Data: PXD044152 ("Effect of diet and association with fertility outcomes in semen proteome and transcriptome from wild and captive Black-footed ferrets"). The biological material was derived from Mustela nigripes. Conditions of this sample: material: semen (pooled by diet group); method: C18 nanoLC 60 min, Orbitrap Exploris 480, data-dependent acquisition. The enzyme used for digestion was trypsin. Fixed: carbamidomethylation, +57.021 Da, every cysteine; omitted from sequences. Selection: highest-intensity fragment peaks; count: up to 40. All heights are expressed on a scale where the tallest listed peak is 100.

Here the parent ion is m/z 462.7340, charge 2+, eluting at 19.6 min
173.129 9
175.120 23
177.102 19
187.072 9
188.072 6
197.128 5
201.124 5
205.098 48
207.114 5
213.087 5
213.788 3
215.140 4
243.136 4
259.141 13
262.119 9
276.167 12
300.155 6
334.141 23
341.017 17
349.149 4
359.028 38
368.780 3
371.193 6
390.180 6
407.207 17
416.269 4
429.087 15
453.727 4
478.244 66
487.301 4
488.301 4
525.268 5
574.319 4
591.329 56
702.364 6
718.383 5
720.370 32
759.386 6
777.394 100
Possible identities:
- FGELAMTR - high
PTMs: none
Molecular formula: C40H65N11O12S
Calculated monoisotopic mass: 923.4535 Da
Precursor mass error: -0.0 ppm
Cleavages seen: 7 of 7
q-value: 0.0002
Observed mass: 923.453 Da
Order taken from the database: none
Peak assignments:
175.120 y1
177.102 a2
187.072 int GE
205.098 b2
215.140 int EL-CO
243.136 int EL
259.141 y2-NH3
276.167 y2
300.155 int GEL
334.141 b3
371.193 int GELA
390.180 y3-NH3
407.207 y3
453.727 precursor-H2O++
478.244 y4
591.329 y5
702.364 y6-H2O
720.370 y6
759.386 y7-H2O
777.394 y7